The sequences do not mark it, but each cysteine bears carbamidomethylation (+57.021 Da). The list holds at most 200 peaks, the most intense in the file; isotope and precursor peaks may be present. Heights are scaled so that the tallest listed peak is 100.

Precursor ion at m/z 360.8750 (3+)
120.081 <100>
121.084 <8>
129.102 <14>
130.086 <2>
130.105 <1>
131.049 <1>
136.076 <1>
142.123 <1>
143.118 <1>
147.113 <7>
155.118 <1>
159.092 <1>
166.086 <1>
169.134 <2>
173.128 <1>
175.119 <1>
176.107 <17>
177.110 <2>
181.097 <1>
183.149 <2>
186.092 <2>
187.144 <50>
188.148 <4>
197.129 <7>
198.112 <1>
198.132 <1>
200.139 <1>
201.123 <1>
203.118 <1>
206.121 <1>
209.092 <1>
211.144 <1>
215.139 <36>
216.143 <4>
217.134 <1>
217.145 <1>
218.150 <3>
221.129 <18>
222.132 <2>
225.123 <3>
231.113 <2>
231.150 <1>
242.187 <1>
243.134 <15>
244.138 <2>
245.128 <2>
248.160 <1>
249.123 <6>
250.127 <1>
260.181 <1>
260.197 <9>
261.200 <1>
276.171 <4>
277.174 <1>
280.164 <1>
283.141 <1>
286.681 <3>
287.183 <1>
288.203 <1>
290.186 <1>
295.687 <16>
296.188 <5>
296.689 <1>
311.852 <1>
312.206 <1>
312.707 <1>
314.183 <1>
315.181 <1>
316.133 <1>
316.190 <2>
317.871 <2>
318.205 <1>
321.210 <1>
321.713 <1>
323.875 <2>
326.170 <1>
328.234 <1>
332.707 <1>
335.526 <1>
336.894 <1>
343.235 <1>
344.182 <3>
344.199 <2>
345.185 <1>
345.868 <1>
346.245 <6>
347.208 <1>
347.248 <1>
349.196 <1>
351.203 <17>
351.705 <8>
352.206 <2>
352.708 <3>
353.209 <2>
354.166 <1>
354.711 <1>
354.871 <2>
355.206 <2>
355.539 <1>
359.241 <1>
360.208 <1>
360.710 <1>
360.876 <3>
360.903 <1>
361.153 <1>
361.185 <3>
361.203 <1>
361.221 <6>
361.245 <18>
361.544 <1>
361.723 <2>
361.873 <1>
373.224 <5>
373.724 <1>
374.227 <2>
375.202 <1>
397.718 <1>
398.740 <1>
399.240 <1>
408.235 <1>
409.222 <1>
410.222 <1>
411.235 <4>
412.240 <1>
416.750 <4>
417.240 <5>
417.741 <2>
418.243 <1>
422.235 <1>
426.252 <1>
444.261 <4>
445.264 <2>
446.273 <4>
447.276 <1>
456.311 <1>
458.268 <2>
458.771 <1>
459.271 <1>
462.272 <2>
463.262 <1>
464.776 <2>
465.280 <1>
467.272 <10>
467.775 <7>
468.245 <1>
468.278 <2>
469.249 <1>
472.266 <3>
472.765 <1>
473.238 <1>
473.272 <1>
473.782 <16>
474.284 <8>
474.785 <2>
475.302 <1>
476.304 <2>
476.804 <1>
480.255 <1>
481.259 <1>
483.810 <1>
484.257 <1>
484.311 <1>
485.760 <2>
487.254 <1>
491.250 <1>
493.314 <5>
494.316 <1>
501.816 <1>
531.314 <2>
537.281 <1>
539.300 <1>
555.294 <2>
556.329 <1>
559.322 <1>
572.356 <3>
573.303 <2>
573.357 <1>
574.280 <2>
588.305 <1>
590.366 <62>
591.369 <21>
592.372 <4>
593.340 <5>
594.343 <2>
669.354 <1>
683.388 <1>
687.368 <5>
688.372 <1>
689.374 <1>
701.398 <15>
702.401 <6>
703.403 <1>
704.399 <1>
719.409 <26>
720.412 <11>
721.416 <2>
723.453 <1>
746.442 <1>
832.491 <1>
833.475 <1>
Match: FTIEPFKAK [almost certain, 99%]
Formula: C53H81N11O13
Monoisotopic mass: 1079.6015 Da
Backbone bonds with an ion: 8 of 8
Observed mass: 1079.603 Da
Order taken from the database: none
Explained peaks:
immonium F 120.081
immonium F isotope 121.084
y(1)-H2O 129.102
y(1)-NH3 130.086
y(1)-H2O isotope 130.105
y(1) 147.113
int(TI-CO) 187.144
int(TI-CO) isotope 188.148
int(TI-H2O) 197.129
int(TI-H2O) isotope 198.132
y(2)-H2O 200.139
y(2)-NH3 201.123
int(TI) 215.139
int(TI) isotope 216.143
int(PF-CO) 217.134
int(TI) 2nd isotope 217.145
y(2) 218.150
a(2) 221.129
a(2) isotope 222.132
int(IE-H2O) 225.123
b(2)-H2O 231.113
int(IE) 243.134
int(IE) isotope 244.138
int(PF) 245.128
b(2) 249.123
b(2) isotope 250.127
int(FK) 276.171
int(FK) isotope 277.174
y(5)^2 295.687
y(5)^2 isotope 296.188
y(5)^2 2nd isotope 296.689
y(8)^3 311.852
int(TIE-H2O) 326.170
y(3)-H2O 328.234
int(TIE) 344.182
b(3)-H2O 344.199
int(TIE) isotope 345.185
y(3) 346.245
int(FKA) 347.208
y(3) isotope 347.248
y(6)-H2O^2 351.203
y(6)-H2O^2 isotope 351.705
y(6)-H2O^2 2nd isotope 352.206
prec-H2O^3 354.871
prec-H2O^3 isotope 355.206
prec-H2O^3 2nd isotope 355.539
prec^3 360.876
int(PFK) 373.224
int(PFK) isotope 374.227
y(7)-NH3^2 408.235
y(7)^2 416.750
int(PFKA) 444.261
int(PFKA) isotope 445.264
y(8)-H2O^2 458.268
y(8)-H2O^2 isotope 458.771
y(8)-H2O^2 2nd isotope 459.271
y(8)^2 467.272
y(8)^2 isotope 467.775
y(8)^2 2nd isotope 468.278
b(4)-H2O 473.238
y(4)-H2O 475.302
int(IEPF) 487.254
b(4) 491.250
y(4) 493.314
y(4) isotope 494.316
b(5) 588.305
y(5) 590.366
y(5) isotope 591.369
y(5) 2nd isotope 592.372
y(6)-H2O 701.398
y(6)-H2O isotope 702.401
y(6)-H2O 2nd isotope 703.403
y(6) 719.409
y(6) isotope 720.412
y(6) 2nd isotope 721.416
y(7) 832.491

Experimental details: Tandem mass spectra were obtained by HCD. Origin: chemical peptide synthesis.